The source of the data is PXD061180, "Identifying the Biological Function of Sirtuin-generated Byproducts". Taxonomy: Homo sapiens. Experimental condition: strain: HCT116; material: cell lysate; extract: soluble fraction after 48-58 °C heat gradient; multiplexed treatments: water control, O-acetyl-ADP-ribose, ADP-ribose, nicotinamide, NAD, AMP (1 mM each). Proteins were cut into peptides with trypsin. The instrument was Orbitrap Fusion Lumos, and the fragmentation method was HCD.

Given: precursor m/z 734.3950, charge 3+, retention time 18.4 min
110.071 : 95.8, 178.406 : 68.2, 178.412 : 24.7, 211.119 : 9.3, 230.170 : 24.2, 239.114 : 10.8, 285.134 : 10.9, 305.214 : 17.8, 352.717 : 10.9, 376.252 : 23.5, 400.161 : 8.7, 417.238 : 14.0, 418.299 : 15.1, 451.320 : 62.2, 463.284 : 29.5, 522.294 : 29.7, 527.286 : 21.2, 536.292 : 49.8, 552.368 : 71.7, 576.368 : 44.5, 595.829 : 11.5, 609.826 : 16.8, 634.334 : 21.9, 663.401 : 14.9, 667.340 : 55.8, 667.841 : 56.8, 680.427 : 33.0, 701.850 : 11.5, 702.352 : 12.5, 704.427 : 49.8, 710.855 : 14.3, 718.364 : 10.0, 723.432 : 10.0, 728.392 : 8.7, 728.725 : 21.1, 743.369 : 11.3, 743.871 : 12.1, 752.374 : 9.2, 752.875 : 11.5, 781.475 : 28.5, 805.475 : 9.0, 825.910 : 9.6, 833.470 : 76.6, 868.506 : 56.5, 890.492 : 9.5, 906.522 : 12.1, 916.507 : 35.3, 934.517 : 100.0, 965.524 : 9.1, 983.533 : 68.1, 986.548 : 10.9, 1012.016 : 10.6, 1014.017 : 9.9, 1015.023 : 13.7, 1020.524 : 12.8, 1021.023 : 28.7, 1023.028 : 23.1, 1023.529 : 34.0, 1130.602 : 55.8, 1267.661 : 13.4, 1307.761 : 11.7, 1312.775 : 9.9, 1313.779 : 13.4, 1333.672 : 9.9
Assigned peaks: 451.320 = y1, 552.368 = y2, 680.427 = y3, 781.475 = y4, 868.506 = y5, 983.533 = y6, 1130.602 = y7, 1267.661 = y8, 634.334 = y8(2+), 376.252 = b1, 463.284 = b2, 576.368 = b3, 704.427 = b4, 833.470 = b5, 934.517 = b6, 536.292 = b7(2+), 609.826 = b8(2+), 1333.672 = b9, 667.340 = b9(2+), 710.855 = b10(2+), 663.401 = y3-NH3, 965.524 = y6-H2O, 916.507 = b6-H2O, 527.286 = b7-H2O(2+), 701.850 = b10-H2O(2+), 752.374 = b11-H2O(2+), 805.475 = a5, 906.522 = a6, 728.392 = p-H2O(3+), 728.725 = p-NH3(3+), 211.119 = internal-TH-CO, 239.114 = internal-TH, 285.134 = internal-HF, 400.161 = internal-HFD, 110.071 = imm(H), 305.214 = tag ion, 667.841 = b9(2+) M+1, 702.352 = b10-H2O(2+) M+1, 752.875 = b11-H2O(2+) M+1
Peptide call: [+304.2071]-ASLQETHFDSTQTK[+304.2071] 0.99
Modifications: a TMTpro tag on the N-terminus and a TMTpro tag on K14; Monoisotopic mass: 2200.1621 Da; Explained intensity: 74%; Bonds covered: 13 of 13; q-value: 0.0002; From protein: UBX domain-containing protein 7 (UBXN7, O94888); Location: 296-309; Protein's organism: Homo sapiens; Precursor neutral mass: 2200.163 Da